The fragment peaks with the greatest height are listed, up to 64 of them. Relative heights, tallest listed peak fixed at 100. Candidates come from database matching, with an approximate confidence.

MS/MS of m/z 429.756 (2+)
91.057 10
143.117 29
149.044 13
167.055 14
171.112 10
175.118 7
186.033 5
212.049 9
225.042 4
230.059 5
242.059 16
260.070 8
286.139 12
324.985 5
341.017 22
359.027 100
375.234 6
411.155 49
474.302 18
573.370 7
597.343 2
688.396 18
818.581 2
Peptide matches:
#1 GLDVVSLR	99%
Modifications: none; Elemental formula: C37H67N11O12; Calculated mass: 857.4971 Da; Bond coverage: 5 of 7; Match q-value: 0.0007; Neutral mass: 857.497 Da; Residues whose order the peaks leave open: G1-L2, S6-L7
Peak assignments: {"143.117": "a(2)", "171.112": "b(2)", "175.118": "y(1)", "286.139": "b(3)", "375.234": "y(3)", "474.302": "y(4)", "573.370": "y(5)", "688.396": "y(6)"}

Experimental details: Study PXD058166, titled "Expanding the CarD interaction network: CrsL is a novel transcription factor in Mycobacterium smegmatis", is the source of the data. organism=Mycolicibacterium smegmatis. Sample details: material: cells; genotype: CarD-FLAG; treatment: anhydrotetracycline induction; dose: 1 ng/mL anhydrotetracycline; time: stationary phase (24 h); medium: Middlebrook 7H9 with 0.2% glycerol and 0.05% Tween 80; extract: anti-FLAG immunoprecipitation eluate. Cleaved with trypsin. The instrument in this experiment was Orbitrap Fusion Lumos; ions were fragmented by HCD.